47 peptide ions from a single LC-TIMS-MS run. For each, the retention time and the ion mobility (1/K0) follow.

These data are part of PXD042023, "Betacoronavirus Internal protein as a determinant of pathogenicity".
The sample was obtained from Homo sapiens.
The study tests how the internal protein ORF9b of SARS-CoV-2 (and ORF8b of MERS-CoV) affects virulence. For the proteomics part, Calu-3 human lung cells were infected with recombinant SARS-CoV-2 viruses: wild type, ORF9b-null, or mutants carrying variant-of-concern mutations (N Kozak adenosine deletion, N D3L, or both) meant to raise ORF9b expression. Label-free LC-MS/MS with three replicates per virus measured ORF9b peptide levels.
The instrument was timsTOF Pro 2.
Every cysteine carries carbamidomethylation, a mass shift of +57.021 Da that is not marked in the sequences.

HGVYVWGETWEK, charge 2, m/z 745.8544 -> 1/K0 1.004, RT 33.7 min
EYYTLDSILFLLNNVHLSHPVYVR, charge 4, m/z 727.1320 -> 1/K0 0.973, RT 54.9 min
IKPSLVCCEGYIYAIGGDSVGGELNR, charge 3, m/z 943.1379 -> 1/K0 1.041, RT 42.9 min
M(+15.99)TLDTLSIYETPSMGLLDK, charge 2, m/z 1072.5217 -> 1/K0 1.215, RT 48.7 min
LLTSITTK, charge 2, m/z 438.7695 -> 1/K0 0.797, RT 22.8 min
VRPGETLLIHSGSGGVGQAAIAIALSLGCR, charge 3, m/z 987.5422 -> 1/K0 1.086, RT 49.0 min
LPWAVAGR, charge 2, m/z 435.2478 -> 1/K0 0.782, RT 30.4 min
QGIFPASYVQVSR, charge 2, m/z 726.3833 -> 1/K0 1.018, RT 39.2 min
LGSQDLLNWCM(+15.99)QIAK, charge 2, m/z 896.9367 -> 1/K0 1.101, RT 44.2 min
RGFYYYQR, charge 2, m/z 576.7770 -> 1/K0 0.888, RT 18.7 min
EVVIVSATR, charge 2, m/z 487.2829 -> 1/K0 0.805, RT 22.7 min
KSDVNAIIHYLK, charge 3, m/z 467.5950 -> 1/K0 0.782, RT 30.8 min
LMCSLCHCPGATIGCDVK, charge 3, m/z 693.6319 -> 1/K0 0.866, RT 28.9 min
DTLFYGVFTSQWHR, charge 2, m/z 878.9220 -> 1/K0 1.156, RT 46.4 min
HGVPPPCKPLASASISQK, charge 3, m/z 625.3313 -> 1/K0 0.902, RT 18.6 min
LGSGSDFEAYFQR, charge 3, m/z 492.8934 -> 1/K0 0.763, RT 22.3 min
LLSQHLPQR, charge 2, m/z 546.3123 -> 1/K0 0.863, RT 16.9 min
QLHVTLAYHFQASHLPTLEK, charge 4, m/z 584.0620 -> 1/K0 0.903, RT 37.3 min
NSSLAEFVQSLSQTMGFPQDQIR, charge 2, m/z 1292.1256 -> 1/K0 1.323, RT 56.3 min
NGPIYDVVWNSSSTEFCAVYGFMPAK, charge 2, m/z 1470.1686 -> 1/K0 1.410, RT 53.2 min
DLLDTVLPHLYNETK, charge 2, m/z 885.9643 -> 1/K0 1.138, RT 49.1 min
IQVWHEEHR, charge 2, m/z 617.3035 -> 1/K0 0.921, RT 13.2 min
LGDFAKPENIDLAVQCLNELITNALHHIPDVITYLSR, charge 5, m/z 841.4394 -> 1/K0 1.037, RT 58.5 min
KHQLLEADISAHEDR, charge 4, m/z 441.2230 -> 1/K0 0.786, RT 17.1 min
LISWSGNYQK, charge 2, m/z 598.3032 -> 1/K0 0.910, RT 28.3 min
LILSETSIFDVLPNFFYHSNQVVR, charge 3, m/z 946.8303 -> 1/K0 1.034, RT 56.4 min
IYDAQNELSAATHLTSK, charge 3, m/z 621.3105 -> 1/K0 0.909, RT 34.1 min
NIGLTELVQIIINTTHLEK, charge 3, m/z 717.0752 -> 1/K0 0.967, RT 58.2 min
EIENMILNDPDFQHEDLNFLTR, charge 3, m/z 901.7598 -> 1/K0 1.001, RT 49.4 min
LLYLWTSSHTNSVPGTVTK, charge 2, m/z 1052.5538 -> 1/K0 1.268, RT 38.5 min
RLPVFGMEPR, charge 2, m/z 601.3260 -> 1/K0 0.952, RT 31.1 min
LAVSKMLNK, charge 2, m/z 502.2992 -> 1/K0 0.839, RT 12.2 min
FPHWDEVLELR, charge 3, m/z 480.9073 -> 1/K0 0.773, RT 44.1 min
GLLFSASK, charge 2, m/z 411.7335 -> 1/K0 0.772, RT 28.3 min
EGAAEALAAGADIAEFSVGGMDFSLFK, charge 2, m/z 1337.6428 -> 1/K0 1.393, RT 57.0 min
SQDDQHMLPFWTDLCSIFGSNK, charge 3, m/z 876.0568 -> 1/K0 0.975, RT 54.9 min
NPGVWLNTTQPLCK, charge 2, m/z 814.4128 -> 1/K0 1.059, RT 37.2 min
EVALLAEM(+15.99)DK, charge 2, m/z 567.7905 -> 1/K0 0.901, RT 38.7 min
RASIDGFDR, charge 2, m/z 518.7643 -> 1/K0 0.844, RT 24.2 min
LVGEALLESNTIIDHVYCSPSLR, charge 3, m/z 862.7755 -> 1/K0 1.051, RT 48.0 min
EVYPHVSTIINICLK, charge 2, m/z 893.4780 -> 1/K0 1.111, RT 42.5 min
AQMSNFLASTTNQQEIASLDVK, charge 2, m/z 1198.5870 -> 1/K0 1.275, RT 43.6 min
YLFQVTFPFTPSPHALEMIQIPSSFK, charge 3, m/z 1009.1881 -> 1/K0 1.086, RT 55.5 min
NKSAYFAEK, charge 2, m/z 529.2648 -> 1/K0 0.833, RT 9.2 min
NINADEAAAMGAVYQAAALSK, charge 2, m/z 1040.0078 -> 1/K0 1.339, RT 45.8 min
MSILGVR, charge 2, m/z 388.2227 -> 1/K0 0.738, RT 30.0 min
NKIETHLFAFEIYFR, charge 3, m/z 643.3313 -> 1/K0 0.864, RT 45.4 min